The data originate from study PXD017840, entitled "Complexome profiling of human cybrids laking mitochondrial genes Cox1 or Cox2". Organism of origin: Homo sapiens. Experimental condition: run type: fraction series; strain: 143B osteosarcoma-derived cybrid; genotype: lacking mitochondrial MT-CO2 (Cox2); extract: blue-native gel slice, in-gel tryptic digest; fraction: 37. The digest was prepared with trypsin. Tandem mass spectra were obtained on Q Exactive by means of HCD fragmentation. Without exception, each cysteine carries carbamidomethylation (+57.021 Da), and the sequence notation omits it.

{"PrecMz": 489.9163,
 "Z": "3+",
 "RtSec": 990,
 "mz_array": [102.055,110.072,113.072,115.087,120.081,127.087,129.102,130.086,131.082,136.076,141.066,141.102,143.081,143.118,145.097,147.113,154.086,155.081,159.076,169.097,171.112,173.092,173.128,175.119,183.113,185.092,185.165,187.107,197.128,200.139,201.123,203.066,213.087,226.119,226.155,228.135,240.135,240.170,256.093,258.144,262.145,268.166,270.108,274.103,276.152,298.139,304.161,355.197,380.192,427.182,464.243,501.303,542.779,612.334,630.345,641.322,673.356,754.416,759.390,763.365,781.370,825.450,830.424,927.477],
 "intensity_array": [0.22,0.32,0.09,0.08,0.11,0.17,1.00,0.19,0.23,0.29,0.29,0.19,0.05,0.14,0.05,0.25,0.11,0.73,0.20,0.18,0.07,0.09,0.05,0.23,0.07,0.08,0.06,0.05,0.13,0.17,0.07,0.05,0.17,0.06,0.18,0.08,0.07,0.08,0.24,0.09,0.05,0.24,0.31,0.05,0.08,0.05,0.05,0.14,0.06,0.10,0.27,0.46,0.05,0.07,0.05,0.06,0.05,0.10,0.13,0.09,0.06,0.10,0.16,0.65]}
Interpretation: ASDPGLPAEEPKEK [0.99]
Molecular formula: C63H102N16O24 | Theoretical neutral mass: 1466.7253 Da | Share of listed intensity explained: 53% | Cleavages seen: 9 of 13 | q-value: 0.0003 | Organism: Homo sapiens | Precursor neutral mass: 1466.727 Da | Residues the ladder does not order: A1-S2, P4-L6, P11-K12
Explained peaks: E immonium at 102.055; y1-18 at 129.102; y1-17 at 130.086; a2 at 131.082; b2-18 at 141.066; y1 at 147.113; b2 at 159.076; b3-18 at 256.093; y2-18 at 258.144; int. PGL at 268.166; int. DPG at 270.108; b3 at 274.103; y2 at 276.152; int. PAE at 298.139; int. EPK at 355.197; int. PAEE at 427.182; y8(2+) at 464.243; y4 at 501.303; y5-18 at 612.334; y5 at 630.345; y6 at 759.390; y7 at 830.424; y8 at 927.477